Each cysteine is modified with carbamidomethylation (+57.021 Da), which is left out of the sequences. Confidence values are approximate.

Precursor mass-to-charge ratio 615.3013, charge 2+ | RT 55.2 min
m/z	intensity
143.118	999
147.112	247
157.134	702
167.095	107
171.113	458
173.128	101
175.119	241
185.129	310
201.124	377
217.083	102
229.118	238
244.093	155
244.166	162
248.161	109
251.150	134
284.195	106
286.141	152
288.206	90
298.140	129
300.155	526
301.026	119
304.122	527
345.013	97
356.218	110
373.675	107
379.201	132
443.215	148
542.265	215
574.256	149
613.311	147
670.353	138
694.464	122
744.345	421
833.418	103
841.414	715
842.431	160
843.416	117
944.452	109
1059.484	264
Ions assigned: 143.118 = a2, 147.112 = y1, 171.113 = b2, 248.161 = y2, 286.141 = b3, 379.201 = y3, 542.265 = y4, 613.311 = y5, 744.345 = y6, 843.416 = y7, 944.452 = y8, 1059.484 = y9
Putative peptide: AVDTVMAYMTK (confident, 99%)
Modifications: none
Formula: C53H88N12O17S2
Calculated monoisotopic mass: 1228.5832 Da
Error: +4.0 ppm
Explained intensity: 36%
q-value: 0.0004
Source protein: Glycerophosphocholine choline phosphodiesterase ENPP6 (ENPP6, F1N5C8)
Species: Bos taurus
Measured neutral mass: 1228.588 Da

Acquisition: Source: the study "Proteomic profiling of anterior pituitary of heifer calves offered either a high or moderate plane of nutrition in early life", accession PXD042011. In terms of species, the sample is from Bos taurus. Conditions of this sample: material: anterior pituitary; treatment: high plane of nutrition; time: 21 weeks of age. enzyme=trypsin. Acquisition details: instrument Q Exactive HF, fragmentation HCD.